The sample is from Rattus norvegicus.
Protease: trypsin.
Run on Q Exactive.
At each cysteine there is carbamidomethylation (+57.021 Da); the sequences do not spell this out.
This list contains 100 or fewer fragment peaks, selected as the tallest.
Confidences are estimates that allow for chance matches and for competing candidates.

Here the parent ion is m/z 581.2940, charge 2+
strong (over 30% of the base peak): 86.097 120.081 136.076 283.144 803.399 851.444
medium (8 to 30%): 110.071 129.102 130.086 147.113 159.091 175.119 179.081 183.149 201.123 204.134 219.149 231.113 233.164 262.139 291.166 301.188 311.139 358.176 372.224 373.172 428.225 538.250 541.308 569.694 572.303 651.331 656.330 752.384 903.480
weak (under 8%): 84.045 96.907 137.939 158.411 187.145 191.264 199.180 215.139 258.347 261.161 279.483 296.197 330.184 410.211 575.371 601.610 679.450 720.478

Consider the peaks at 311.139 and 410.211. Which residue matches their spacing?
The spacing of 99.072 matches valine (V), whose residue mass is 99.068.

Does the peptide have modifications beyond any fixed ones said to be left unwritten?
No, nothing to report.

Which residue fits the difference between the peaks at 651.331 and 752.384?
The step is 101.053; threonine (T) has residue mass 101.048 and matches it.

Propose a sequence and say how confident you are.
YFVTLFEDK [firm]

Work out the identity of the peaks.
84.045	imm(E-H2O)
86.097	imm(L/I)
120.081	imm(F)
129.102	y1-H2O+
130.086	y1-NH3+
136.076	imm(Y)
147.113	y1+
187.145	int(TL-CO)
201.123	int(VT)
215.139	int(TL)
233.164	int(LF-CO)
261.161	int(LF)
262.139	y2+
283.144	a2+
311.139	b2+
373.172	y3-H2O+
410.211	b3+
538.250	y4+
651.331	y5+
752.384	y6+
851.444	y7+